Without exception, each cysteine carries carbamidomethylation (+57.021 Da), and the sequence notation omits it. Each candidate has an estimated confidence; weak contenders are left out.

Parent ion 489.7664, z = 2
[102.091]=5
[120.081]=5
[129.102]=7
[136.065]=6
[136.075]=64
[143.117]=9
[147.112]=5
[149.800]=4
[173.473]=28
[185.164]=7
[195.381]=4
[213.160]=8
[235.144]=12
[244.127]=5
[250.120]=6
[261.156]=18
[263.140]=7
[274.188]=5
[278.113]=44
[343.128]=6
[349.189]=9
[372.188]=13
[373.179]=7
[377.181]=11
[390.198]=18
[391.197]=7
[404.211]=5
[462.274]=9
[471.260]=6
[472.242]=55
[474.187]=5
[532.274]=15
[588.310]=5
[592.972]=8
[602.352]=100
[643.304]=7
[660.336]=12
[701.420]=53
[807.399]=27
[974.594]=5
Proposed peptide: GGYVLVENK [99%]
PTMs: none
Chemical formula: C44H71N11O14
Calculated monoisotopic mass: 977.5182 Da
Error: +0.1 ppm
Share of listed intensity explained: 71%
Backbone bonds with an ion: 5 of 8
Organism: Schizosaccharomyces japonicus
Precursor neutral mass: 977.518 Da
Stretches of unproven order: G1-Y3, L5-V6
Explained peaks: {"147.11": "y1", "261.16": "y2", "390.20": "y3", "602.35": "y5", "701.42": "y6", "278.11": "b3", "377.18": "b4", "129.10": "y1-H2O", "244.13": "y2-NH3", "372.19": "y3-H2O", "471.26": "y4-H2O", "472.24": "y4-NH3", "250.12": "a3", "349.19": "a4", "185.16": "internal VL-CO", "213.16": "internal VL", "235.14": "internal YV-CO", "263.14": "internal YV", "136.08": "immonium Y"}

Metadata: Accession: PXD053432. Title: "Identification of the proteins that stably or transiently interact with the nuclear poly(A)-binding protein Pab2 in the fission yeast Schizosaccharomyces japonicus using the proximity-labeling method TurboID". The origin of the sample is Schizosaccharomyces japonicus. Recorded for this sample: material: vegetative cells; genotype: parental strain (untagged); treatment: no bait (parental control); extract: streptavidin enrichment of biotinylated proteins. Digest: trypsin. Spectra from Orbitrap Fusion, fragmentation method HCD.